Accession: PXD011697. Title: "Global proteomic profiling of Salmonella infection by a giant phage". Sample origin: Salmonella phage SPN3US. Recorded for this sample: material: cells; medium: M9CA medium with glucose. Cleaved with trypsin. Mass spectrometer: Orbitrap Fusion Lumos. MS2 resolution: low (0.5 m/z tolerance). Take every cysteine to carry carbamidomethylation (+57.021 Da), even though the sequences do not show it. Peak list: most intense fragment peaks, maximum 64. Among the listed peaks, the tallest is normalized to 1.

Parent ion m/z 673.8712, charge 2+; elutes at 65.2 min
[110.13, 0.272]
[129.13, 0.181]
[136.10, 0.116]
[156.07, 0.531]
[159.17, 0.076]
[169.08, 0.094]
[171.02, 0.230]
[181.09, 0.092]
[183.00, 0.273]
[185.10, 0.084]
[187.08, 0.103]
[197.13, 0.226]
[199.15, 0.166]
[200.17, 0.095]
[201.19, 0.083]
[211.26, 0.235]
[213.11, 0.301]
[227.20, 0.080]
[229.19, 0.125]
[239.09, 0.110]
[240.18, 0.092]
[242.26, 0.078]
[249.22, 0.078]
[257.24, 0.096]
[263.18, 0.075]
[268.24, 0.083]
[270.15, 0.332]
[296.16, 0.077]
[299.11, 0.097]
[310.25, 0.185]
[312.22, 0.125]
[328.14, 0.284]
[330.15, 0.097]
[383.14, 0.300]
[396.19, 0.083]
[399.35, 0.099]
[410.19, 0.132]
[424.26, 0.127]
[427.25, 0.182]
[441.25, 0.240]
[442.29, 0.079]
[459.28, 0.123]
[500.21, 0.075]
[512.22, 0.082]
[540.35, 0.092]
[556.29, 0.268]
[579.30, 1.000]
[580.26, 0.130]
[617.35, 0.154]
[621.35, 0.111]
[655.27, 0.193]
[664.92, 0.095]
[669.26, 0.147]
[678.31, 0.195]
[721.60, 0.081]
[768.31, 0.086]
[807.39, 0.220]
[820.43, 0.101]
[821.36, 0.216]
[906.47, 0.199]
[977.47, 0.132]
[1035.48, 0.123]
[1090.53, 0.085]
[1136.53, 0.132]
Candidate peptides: {"LPTEVEVPVIGGH": "99%"}
PTMs: none
Chemical formula: C61H99N15O19
Calculated mass: 1345.7242 Da
Precursor error: +2.7 ppm
Share of listed intensity explained: 49%
Cleavages seen: 11 of 12
Neutral mass: 1345.728 Da
Matched peaks: y1 (156.07); y2 (213.11); y3 (270.15); y4 (383.14); y6 (579.30); y7 (678.31); y8 (807.39); y9 (906.47); y10 (1035.48); y11 (1136.53); y12++ (617.35); b2 (211.26); b3 (312.22); b4 (441.25); b5 (540.35); b6 (669.26); b7 (768.31); a5 (512.22); parent-H2O++ (664.92); imm(H) (110.13); b4 iso1 (442.29); y6 iso1 (580.26)